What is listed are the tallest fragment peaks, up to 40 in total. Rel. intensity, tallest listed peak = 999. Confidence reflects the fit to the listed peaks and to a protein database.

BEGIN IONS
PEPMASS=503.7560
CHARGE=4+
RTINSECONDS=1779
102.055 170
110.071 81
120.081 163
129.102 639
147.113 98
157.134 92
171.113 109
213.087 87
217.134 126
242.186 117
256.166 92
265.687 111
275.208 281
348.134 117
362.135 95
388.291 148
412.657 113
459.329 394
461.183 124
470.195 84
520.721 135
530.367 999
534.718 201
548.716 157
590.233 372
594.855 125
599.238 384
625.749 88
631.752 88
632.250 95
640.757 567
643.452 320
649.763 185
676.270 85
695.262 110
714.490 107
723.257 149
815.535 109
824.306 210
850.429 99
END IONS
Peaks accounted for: 147.113 = y1; 275.208 = y2; 388.291 = y3; 459.329 = y4; 530.367 = y5; 265.687 = y5 2+; 643.452 = y6; 714.490 = y7; 815.535 = y8; 594.855 = y11 2+; 695.262 = b6; 348.134 = b6 2+; 824.306 = b7; 412.657 = b7 2+; 461.183 = b8 2+; 534.718 = b9 2+; 599.238 = b10 2+; 649.763 = b11 2+; 129.102 = y1-H2O; 590.233 = b10-H2O 2+; 640.757 = b11-H2O 2+; 676.270 = b12-H2O 2+; 171.113 = a2; 213.087 = PD internal; 242.186 = IK internal; 256.166 = AIA internal; 723.257 = PDEDHE internal; 102.055 = imm(E); 110.071 = imm(H); 120.081 = imm(F)
First choice: TPDEDHEPFETAIAAIKK (prob. 98%)
Calculated mass: 2010.9898 Da; Protein: Pyruvate, phosphate dikinase (Amuc_1974, B2UNS1); Precursor neutral mass: 2010.995 Da; Residues the ladder does not order: T1-H6

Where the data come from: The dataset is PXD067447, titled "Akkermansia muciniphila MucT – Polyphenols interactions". The sample material stems from Akkermansia muciniphila ATCC BAA-835. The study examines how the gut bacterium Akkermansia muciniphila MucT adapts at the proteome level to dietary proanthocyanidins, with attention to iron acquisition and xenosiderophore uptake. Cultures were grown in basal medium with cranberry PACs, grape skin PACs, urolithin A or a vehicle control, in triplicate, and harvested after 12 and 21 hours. Recorded for this sample: strain: MucT (ATCC BAA-835); material: cells; medium: basal medium; treatment: vehicle control; time: 12 h. For digestion, trypsin was used. The mass spectrometer used was Orbitrap Exploris 480, with HCD as the fragmentation method.